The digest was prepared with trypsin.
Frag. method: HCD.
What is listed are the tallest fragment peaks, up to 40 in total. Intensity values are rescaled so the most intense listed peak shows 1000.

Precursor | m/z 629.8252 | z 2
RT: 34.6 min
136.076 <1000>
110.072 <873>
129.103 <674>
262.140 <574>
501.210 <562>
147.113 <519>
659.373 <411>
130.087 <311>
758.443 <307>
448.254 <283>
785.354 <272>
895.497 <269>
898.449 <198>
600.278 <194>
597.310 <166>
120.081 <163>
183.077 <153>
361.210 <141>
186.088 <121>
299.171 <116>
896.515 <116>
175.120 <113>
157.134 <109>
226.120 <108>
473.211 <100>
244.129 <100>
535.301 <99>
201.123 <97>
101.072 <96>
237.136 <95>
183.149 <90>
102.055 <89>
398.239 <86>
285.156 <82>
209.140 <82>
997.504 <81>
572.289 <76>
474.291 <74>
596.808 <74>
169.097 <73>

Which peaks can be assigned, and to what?
Y immonium at 136.076 | H immonium at 110.072 | y1-H2O at 129.103 | y2 at 262.140 | b4 at 501.210 | y1 at 147.113 | y6 at 659.373 | y1-NH3 at 130.087 | y7 at 758.443 | y8^2+ at 448.254 | b7 at 785.354 | y8 at 895.497 | b8 at 898.449 | b5 at 600.278 | b2-H2O at 183.077 | y3 at 361.210 | GQ internal at 186.088 | GQL internal at 299.171 | a4 at 473.211 | y2-H2O at 244.129 | Q immonium at 101.072 | HV internal at 237.136 | a1 at 102.055 | VGQL internal at 398.239 | VGQ internal at 285.156 | HV-CO internal at 209.140 | b9 at 997.504 | y4 at 474.291

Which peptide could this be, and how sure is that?
[Acetyl]-SAYHVGQLVDK (confident)

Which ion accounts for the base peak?
m/z 136.076 represents Y immonium, namely the immonium ion of tyrosine.

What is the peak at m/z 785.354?
The annotation at m/z 785.354 is b7, which stands for the first 7 residues (SAYHVGQ), charge 1+.

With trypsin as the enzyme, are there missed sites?
No, none.